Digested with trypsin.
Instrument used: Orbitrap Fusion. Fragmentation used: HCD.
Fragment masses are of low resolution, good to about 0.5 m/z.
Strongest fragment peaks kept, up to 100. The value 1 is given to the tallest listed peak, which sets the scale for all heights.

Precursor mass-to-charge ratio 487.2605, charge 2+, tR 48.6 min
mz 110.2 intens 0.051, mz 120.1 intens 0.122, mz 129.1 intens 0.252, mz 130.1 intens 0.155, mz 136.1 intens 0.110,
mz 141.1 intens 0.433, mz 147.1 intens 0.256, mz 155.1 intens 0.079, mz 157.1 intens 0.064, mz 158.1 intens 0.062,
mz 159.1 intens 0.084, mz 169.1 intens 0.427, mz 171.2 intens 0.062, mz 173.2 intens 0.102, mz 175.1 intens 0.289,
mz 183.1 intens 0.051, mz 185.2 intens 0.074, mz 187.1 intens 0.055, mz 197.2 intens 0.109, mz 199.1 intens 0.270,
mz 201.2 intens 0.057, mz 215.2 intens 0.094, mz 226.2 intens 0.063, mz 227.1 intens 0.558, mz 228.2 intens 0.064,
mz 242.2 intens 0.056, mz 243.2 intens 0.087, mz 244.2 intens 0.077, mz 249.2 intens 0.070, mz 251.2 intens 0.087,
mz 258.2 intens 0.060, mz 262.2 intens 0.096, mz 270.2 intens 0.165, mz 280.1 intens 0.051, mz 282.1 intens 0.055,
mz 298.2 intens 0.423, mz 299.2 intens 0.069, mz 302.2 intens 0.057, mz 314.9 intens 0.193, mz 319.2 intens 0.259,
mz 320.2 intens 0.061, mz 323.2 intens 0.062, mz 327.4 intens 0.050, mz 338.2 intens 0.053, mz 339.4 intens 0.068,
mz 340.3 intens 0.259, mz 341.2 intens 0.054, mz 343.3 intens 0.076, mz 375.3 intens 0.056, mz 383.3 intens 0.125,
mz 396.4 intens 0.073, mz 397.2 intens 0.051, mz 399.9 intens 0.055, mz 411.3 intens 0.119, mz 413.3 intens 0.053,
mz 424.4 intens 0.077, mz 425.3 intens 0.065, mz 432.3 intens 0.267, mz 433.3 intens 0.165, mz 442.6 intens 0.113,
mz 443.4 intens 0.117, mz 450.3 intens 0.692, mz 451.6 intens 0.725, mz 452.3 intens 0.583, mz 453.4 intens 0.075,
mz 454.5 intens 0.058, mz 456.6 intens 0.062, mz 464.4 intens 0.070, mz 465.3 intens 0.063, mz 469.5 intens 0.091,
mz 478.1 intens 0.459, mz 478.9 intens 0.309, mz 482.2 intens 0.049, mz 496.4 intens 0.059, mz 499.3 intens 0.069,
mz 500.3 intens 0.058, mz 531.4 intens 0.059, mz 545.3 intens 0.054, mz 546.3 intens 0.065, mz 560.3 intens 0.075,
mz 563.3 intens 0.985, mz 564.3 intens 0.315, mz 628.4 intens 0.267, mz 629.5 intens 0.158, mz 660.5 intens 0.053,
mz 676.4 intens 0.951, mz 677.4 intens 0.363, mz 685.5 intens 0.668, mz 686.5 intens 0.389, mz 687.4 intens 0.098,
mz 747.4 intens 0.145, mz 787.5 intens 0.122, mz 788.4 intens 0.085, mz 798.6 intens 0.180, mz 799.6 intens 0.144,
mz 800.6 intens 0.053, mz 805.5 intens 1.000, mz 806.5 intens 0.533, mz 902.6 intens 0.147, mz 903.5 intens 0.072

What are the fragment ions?
805.5 = y7, 563.3 = y5, 676.4 = y6, 451.6 = y8²⁺, 450.3 = y4, 806.5 = y7+i, 478.1 = p-H2O²⁺, 141.1 = a2, 169.1 = b2, 298.2 = b3, 677.4 = y6+i, 564.3 = y5+i, 175.1 = y1, 319.2 = y3, 270.2 = a3, 902.6 = y8, 383.3 = a4, 411.3 = b4, 262.2 = y2, 903.5 = y8+i, 546.3 = y5-NH3, 157.1 = y1-H2O, 496.4 = a5, 302.2 = y3-NH3, 282.1 = y5²⁺, 545.3 = y5-H2O, 280.1 = b3-H2O

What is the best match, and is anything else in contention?
APEILMGSR
Reliability: 99%
Other contenders: nothing close

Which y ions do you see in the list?
y1, y2, y3, y4, y5, y6, y7 and y8.